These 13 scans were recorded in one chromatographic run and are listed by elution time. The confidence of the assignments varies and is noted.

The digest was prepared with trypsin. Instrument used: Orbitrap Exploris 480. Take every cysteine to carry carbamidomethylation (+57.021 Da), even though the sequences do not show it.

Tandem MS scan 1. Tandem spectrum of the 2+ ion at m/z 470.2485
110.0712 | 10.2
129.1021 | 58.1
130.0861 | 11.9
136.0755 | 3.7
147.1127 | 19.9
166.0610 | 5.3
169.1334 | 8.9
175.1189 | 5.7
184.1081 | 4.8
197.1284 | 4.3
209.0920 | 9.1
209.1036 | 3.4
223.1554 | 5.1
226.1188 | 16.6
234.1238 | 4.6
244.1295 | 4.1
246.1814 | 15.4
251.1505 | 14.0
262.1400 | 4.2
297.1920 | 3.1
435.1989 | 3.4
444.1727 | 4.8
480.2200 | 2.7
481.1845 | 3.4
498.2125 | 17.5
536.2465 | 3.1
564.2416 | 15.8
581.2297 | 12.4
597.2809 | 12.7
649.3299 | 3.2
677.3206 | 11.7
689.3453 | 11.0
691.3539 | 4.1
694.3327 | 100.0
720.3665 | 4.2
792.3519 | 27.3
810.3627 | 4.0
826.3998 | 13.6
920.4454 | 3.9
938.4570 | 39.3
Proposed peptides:
#1 LHNDVDVK (99%)
Elemental formula: C40H66N12O14
Precursor mass error: +0.3 ppm
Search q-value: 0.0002
Peptide ends: one end was not made by the enzyme
Labelled peaks: {"147.1127": "y1", "246.1814": "y2", "689.3453": "y6", "826.3998": "y7", "251.1505": "b2", "480.2200": "b4", "129.1021": "y1-18", "130.0861": "y1-17", "223.1554": "a2", "444.1727": "int. NDVD", "110.0712": "Imm-H"}

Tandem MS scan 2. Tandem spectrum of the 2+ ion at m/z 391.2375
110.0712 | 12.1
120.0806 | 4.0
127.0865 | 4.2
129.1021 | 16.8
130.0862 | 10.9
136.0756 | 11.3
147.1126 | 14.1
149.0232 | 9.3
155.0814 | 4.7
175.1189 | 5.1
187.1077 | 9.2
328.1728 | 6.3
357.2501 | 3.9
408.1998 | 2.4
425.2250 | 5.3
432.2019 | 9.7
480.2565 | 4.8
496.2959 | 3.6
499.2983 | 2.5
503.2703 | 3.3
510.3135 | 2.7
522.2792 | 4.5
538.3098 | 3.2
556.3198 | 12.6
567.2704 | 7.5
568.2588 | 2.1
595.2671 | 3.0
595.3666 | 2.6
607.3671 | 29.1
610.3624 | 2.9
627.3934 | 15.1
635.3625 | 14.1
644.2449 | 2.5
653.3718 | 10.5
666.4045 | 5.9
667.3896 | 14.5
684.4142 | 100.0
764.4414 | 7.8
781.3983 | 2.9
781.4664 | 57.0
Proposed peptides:
#1 PGNRPLK (99%)
Elemental formula: C34H60N12O9
Precursor mass error: -0.2 ppm
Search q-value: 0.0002
Peptide ends: one end was not made by the enzyme
Labelled peaks: {"147.1126": "y1", "357.2501": "y3", "627.3934": "y5", "684.4142": "y6", "155.0814": "b2", "425.2250": "b4", "522.2792": "b5", "635.3625": "b6", "129.1021": "y1-18", "130.0862": "y1-17", "610.3624": "y5-17", "667.3896": "y6-17", "408.1998": "b4-17", "127.0865": "a2", "607.3671": "a6", "781.4664": "precursor", "328.1728": "int. GNR"}

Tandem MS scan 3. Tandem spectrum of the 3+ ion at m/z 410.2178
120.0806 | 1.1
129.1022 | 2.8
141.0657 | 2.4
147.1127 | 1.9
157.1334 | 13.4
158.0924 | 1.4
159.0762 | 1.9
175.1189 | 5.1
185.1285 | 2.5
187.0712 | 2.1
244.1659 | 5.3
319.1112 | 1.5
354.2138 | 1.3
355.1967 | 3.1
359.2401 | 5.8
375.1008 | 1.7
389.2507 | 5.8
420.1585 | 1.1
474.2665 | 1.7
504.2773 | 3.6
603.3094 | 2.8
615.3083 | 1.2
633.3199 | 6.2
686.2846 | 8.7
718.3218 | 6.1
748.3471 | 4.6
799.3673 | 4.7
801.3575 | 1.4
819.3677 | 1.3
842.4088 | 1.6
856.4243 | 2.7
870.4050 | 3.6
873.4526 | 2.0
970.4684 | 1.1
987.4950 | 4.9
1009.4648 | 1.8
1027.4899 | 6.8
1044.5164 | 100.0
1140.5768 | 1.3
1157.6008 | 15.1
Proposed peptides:
#1 ALGNNREDLAR (99%)
Elemental formula: C49H85N19O18
Precursor mass error: -0.3 ppm
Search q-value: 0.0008
Peptide ends: one end was not made by the enzyme
Labelled peaks: {"175.1189": "y1", "359.2401": "y3", "474.2665": "y4", "603.3094": "y5", "873.4526": "y7", "987.4950": "y8", "1044.5164": "y9", "1157.6008": "y10", "185.1285": "b2", "870.4050": "b8", "158.0924": "y1-17", "856.4243": "y7-17", "970.4684": "y8-17", "1027.4899": "y9-17", "1140.5768": "y10-17", "157.1334": "a2", "842.4088": "a8"}

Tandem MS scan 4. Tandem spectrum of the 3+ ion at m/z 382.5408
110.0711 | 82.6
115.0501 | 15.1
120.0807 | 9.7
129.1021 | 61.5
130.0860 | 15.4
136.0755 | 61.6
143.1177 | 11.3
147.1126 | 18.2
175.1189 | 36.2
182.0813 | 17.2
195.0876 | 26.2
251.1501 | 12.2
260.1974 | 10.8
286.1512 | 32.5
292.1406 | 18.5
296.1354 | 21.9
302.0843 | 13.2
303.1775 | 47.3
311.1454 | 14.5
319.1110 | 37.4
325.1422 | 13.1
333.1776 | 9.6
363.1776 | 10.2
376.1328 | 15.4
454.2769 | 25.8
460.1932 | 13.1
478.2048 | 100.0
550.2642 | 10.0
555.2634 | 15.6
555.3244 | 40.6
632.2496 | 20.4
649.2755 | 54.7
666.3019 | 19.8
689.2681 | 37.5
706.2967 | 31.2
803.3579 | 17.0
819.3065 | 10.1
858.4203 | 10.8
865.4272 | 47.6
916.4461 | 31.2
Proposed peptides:
#1 PGHADLTGHLK (99%)
Elemental formula: C50H80N16O15
Precursor mass error: +1.5 ppm
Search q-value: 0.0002
Labelled peaks: {"147.1126": "y1", "260.1974": "y2", "454.2769": "y4", "555.3244": "y5", "292.1406": "b3", "363.1776": "b4", "478.2048": "b5", "129.1021": "y1-18", "130.0860": "y1-17", "460.1932": "b5-18", "296.1354": "int. TGH", "110.0711": "Imm-H"}

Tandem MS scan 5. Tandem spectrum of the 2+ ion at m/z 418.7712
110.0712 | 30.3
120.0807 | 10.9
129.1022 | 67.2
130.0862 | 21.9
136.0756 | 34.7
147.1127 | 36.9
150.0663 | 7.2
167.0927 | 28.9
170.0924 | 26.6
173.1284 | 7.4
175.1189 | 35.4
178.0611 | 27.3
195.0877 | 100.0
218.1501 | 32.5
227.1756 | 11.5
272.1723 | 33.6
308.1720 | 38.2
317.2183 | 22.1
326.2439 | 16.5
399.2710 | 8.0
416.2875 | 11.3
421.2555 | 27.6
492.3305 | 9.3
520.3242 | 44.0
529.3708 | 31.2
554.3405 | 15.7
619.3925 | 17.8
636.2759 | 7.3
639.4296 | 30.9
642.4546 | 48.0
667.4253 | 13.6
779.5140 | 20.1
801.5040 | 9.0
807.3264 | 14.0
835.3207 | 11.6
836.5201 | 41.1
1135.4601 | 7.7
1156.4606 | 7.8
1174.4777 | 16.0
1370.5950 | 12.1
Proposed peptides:
#1 GHILVVAK (99%)
Elemental formula: C39H69N11O9
Precursor mass error: -0.2 ppm
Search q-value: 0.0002
Peptide ends: one end was not made by the enzyme
Labelled peaks: {"147.1127": "y1", "218.1501": "y2", "317.2183": "y3", "416.2875": "y4", "529.3708": "y5", "642.4546": "y6", "779.5140": "y7", "195.0877": "b2", "308.1720": "b3", "421.2555": "b4", "520.3242": "b5", "619.3925": "b6", "129.1022": "y1-18", "130.0862": "y1-17", "167.0927": "a2", "492.3305": "a5", "227.1756": "int. IL", "326.2439": "int. ILV", "110.0712": "Imm-H"}

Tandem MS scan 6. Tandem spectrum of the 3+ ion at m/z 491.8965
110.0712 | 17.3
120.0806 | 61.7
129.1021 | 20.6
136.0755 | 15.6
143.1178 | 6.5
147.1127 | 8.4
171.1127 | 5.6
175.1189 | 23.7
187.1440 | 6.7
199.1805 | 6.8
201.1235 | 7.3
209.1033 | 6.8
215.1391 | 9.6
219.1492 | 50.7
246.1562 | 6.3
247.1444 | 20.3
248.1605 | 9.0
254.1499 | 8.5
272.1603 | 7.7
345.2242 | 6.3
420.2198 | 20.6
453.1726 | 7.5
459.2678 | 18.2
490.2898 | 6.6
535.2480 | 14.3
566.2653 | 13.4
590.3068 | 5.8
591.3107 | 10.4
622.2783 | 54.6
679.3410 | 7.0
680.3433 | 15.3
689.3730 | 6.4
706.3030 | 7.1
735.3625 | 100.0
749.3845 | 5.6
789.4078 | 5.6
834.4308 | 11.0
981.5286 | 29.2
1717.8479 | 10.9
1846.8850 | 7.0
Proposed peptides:
#1 KNEYPEFGGNYR (70%)
#2 something unlisted (30%)
Labelled peaks: {"175.1189": "y1", "566.2653": "y5", "535.2480": "b4", "120.0806": "Imm-F", "136.0755": "Imm-Y"}

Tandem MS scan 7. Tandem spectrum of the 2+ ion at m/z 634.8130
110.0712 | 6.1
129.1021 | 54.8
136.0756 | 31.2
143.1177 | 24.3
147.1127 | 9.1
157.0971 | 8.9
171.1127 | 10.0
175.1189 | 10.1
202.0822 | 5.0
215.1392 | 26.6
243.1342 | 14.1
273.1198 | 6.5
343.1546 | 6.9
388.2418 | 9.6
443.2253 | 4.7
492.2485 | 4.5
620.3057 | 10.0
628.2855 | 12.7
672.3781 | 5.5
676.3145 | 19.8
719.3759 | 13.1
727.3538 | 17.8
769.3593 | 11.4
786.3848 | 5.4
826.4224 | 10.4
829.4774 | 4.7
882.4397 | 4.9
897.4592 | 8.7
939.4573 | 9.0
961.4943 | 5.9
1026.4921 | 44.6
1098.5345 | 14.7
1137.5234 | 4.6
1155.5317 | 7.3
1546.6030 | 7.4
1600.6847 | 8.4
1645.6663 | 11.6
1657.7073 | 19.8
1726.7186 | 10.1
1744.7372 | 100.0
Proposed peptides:
#1 LESGYVQN(+0.98)MVK (90%)
Elemental formula: C55H89N13O19S
Precursor mass error: -0.3 ppm
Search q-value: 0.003
Labelled peaks: {"147.1127": "y1", "492.2485": "y4", "620.3057": "y5", "719.3759": "y6", "882.4397": "y7", "939.4573": "y8", "1026.4921": "y9", "1155.5317": "y10", "243.1342": "b2", "129.1021": "y1-18", "1137.5234": "y10-18", "215.1392": "a2", "136.0756": "Imm-Y"}

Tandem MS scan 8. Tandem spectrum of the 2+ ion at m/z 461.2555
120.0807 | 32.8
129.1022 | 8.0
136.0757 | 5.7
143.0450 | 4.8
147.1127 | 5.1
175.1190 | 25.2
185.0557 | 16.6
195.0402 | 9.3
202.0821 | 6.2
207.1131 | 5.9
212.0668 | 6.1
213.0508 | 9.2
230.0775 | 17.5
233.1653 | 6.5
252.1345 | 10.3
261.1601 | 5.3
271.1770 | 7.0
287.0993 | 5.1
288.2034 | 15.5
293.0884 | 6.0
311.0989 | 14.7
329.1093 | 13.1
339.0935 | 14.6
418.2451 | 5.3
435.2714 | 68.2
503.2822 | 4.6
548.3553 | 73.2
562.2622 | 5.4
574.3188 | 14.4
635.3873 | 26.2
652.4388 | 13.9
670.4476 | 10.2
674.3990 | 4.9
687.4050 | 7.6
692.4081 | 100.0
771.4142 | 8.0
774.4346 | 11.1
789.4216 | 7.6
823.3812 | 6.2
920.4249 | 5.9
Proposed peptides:
#1 FSIAGDIAK (90%)
Elemental formula: C42H68N10O13
Precursor mass error: -0.3 ppm
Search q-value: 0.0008
Peptide ends: one end was not made by the enzyme
Labelled peaks: {"147.1127": "y1", "503.2822": "y5", "574.3188": "y6", "687.4050": "y7", "774.4346": "y8", "129.1022": "y1-18", "207.1131": "a2", "120.0807": "Imm-F"}

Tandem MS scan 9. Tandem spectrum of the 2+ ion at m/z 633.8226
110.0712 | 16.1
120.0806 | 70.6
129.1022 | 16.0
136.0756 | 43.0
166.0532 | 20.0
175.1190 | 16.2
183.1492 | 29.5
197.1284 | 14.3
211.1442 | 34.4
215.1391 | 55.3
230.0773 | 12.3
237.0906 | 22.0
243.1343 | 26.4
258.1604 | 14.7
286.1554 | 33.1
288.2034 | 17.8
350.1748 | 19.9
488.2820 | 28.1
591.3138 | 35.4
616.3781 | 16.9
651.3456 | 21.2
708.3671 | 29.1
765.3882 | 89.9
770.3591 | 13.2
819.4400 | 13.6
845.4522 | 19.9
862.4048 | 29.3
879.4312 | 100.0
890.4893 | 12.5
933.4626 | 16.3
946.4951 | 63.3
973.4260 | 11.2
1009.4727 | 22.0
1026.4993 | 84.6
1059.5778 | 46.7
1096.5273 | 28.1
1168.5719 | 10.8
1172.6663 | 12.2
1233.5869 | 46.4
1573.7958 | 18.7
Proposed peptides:
#1 VDYANIPAFEK (60%)
#2 something unlisted (40%)
Labelled peaks: {"591.3138": "y5", "129.1022": "y1-18", "350.1748": "a3", "120.0806": "Imm-F", "136.0756": "Imm-Y"}

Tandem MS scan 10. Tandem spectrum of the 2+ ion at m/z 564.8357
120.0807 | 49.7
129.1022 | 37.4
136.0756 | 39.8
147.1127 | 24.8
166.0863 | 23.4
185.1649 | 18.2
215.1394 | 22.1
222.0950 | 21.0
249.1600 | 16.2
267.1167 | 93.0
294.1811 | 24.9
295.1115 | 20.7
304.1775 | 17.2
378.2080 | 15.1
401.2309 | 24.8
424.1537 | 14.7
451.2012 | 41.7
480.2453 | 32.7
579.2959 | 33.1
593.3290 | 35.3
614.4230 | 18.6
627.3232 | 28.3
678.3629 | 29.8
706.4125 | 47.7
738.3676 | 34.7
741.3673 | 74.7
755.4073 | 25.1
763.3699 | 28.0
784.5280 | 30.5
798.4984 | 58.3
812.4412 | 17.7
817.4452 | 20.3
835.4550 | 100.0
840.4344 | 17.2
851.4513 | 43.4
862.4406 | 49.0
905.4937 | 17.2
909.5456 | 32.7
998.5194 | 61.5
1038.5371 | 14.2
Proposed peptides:
#1 DTQGIIQILK (60%)
#2 something unlisted (40%)
Labelled peaks: {"147.1127": "y1", "614.4230": "y5", "784.5280": "y7", "129.1022": "y1-18", "738.3676": "b7-18", "851.4513": "b8-18"}

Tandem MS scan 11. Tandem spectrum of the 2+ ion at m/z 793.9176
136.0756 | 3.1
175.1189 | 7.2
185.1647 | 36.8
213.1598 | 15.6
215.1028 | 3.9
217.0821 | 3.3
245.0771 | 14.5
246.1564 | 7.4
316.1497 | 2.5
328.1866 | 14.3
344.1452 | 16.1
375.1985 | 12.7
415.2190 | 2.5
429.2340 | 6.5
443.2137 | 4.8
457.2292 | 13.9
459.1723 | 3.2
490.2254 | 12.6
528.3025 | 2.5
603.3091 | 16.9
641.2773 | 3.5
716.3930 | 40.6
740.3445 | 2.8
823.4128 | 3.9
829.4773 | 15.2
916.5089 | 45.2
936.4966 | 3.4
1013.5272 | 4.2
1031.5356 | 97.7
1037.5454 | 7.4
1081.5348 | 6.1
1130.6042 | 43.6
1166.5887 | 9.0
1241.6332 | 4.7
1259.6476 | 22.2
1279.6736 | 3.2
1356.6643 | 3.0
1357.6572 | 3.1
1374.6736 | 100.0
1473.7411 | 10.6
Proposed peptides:
#1 IVDEVDSILIDEAR (99%)
Elemental formula: C68H115N17O26
Precursor mass error: +0.5 ppm
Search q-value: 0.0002
Peptide ends: one end was not made by the enzyme
Labelled peaks: {"175.1189": "y1", "246.1564": "y2", "375.1985": "y3", "490.2254": "y4", "603.3091": "y5", "716.3930": "y6", "829.4773": "y7", "916.5089": "y8", "1031.5356": "y9", "1130.6042": "y10", "1259.6476": "y11", "1374.6736": "y12", "1473.7411": "y13", "213.1598": "b2", "328.1866": "b3", "457.2292": "b4", "1013.5272": "y9-18", "1241.6332": "y11-18", "1356.6643": "y12-18", "1357.6572": "y12-17", "740.3445": "b7-18", "185.1647": "a2", "429.2340": "a4", "215.1028": "int. VD", "217.0821": "int. DE-28", "245.0771": "int. DE", "316.1497": "int. DSI", "344.1452": "int. VDE", "415.2190": "int. VDSI", "443.2137": "int. VDEV", "459.1723": "int. DEVD"}

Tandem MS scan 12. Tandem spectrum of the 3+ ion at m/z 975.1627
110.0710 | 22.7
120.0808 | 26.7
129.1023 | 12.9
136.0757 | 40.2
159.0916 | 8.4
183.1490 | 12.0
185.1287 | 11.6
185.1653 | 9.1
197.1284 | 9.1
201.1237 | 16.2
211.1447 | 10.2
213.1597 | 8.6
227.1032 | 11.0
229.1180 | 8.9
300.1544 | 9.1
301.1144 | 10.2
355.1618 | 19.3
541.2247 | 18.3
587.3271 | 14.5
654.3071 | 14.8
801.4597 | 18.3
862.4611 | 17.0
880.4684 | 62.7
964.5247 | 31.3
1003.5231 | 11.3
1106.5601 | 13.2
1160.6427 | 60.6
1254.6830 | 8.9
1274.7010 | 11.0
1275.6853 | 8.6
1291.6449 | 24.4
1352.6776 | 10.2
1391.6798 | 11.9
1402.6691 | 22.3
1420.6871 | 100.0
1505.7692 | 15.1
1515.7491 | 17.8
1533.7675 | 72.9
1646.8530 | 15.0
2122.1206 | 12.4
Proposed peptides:
#1 GNEVSIIFQDPM(+15.99)TSLNPVYTIGNQIR at M+1 (60%)
#2 something unlisted (40%)
Labelled peaks: {"587.3271": "y5", "801.4597": "y7", "964.5247": "y8", "1160.6427": "y10", "1274.7010": "y11", "301.1144": "b3", "120.0808": "Imm-F", "136.0757": "Imm-Y"}

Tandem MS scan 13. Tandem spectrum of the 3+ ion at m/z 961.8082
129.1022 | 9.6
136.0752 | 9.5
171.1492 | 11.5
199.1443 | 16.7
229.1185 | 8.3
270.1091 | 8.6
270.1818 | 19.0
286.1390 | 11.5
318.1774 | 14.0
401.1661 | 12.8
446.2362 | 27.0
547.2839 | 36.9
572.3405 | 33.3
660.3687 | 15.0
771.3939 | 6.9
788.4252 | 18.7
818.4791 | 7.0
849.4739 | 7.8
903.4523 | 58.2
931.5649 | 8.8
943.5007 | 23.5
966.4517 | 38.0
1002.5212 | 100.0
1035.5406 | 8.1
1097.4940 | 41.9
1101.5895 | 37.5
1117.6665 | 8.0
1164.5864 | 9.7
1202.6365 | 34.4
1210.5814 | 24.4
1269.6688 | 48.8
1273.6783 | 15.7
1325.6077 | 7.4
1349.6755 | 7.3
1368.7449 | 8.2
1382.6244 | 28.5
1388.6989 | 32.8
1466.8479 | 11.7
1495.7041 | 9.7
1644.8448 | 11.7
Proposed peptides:
#1 VVALNN(-17.03)GEADMIDGIDATVVDQITGAGNK (35%)
#2 VVALN(-17.03)NGEADMIDGIDATVVDQITGAGNK (35%)
#3 something unlisted (30%)
Labelled peaks for the leading candidate: {"318.1774": "y3", "446.2362": "y5", "547.2839": "y6", "660.3687": "y7", "788.4252": "y8", "903.4523": "y9", "1002.5212": "y10", "1101.5895": "y11", "1202.6365": "y12", "1273.6783": "y13", "1388.6989": "y14", "199.1443": "b2", "270.1818": "b3", "966.4517": "b10", "1097.4940": "b11", "1210.5814": "b12", "1325.6077": "b13", "1382.6244": "b14", "1495.7041": "b15", "129.1022": "y1-18", "771.3939": "y8-17", "171.1492": "a2", "229.1185": "int. ID", "286.1390": "int. IDG", "401.1661": "int. DGID"}